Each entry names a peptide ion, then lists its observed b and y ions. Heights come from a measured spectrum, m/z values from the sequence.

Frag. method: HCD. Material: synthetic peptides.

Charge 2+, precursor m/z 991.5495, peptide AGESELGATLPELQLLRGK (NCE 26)
- [1053.641,1000] = y9
- [1395.832,337] = y13
- [1267.773,254] = y11
- [1166.726,206] = y10
- [862.999,165] = y16^2
- [929.457,159] = b10
- [715.326,151] = b8
- [754.962,145] = y14^2
- [587.267,143] = b6
- [816.373,115] = b9
- [1338.810,91] = y12
- [586.404,84] = y5
- [474.183,82] = b5
- [360.235,81] = y3
- [1508.916,78] = y14
- [644.289,77] = b7
- [827.546,72] = y7
- [927.520,71] = y17^2
- [714.462,70] = y6
- [889.986,51] = b17^2
- [698.420,47] = y13^2
- [956.589,45] = y8
- [473.319,40] = y4
- [819.483,25] = y15^2
- [345.140,19] = b4
- [258.108,16] = b3
- [204.134,14] = y2
- [147.113,13] = y1

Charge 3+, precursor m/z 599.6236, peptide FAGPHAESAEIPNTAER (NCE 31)
- [687.342,1000] = y6
- [997.437,479] = b10
- [344.175,388] = y6^2
- [590.289,169] = y5
- [868.395,103] = b9
- [476.246,101] = y4
- [1110.521,87] = b11
- [175.119,59] = y1
- [710.326,57] = b7
- [581.283,50] = b6
- [797.358,46] = b8
- [800.426,37] = y7
- [375.199,35] = y3
- [499.222,27] = b10^2
- [510.246,24] = b5
- [400.717,21] = y7^2
- [219.113,19] = b2
- [929.469,16] = y8
- [304.162,14] = y2
- [434.701,11] = b9^2
- [399.182,7] = b8^2
- [789.879,4] = y15^2
- [276.134,3] = b3
- [825.398,3] = y16^2
- [1087.538,2] = y10
- [712.842,2] = y13^2
- [604.291,2] = b12^2

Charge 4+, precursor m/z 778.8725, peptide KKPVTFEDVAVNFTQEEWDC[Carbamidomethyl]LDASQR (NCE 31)
- [576.274,1000] = y5
- [461.247,479] = y4
- [964.415,406] = y8
- [689.358,382] = y6
- [849.388,356] = y7
- [390.210,308] = y3
- [981.994,232] = b17^2
- [664.864,169] = b12^2
- [1150.495,158] = y9
- [558.308,145] = b10^2
- [917.473,134] = b16^2
- [175.119,134] = y1
- [607.843,130] = b11^2
- [852.951,128] = b15^2
- [738.398,120] = b13^2
- [129.102,113] = b2^2
- [1115.609,111] = b10
- [522.790,110] = b9^2
- [473.256,92] = b8^2
- [303.178,75] = y2
- [1214.678,75] = b11
- [945.504,74] = b8
- [1132.547,73] = b19^2
- [788.922,69] = b14^2
- [1044.572,68] = b9
- [257.197,59] = b2
- [425.198,59] = y7^2
- [1279.537,57] = y10
- [1408.580,41] = y11
- [453.318,41] = b4
- [575.751,39] = y9^2
- [1475.789,37] = b13
- [554.366,23] = b5
- [415.742,22] = b7^2

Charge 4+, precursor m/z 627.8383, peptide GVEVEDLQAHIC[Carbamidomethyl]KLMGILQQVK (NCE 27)
- [627.358,1000] = y16^3
- [784.752,265] = y20^3
- [741.738,262] = y19^3
- [708.715,223] = y18^3
- [157.097,121] = b2
- [665.701,117] = y17^3
- [1062.569,99] = y18^2
- [286.140,85] = b3
- [998.048,66] = y17^2
- [819.963,62] = y14^2
- [883.992,62] = y15^2
- [916.528,61] = y8
- [615.382,45] = y5
- [784.444,36] = y13^2
- [546.978,33] = y14^3
- [147.113,24] = y1
- [940.534,22] = y16^2
- [659.373,21] = y11^2
- [502.298,19] = y4
- [514.251,19] = b5
- [715.915,19] = y12^2
- [712.371,18] = b19^3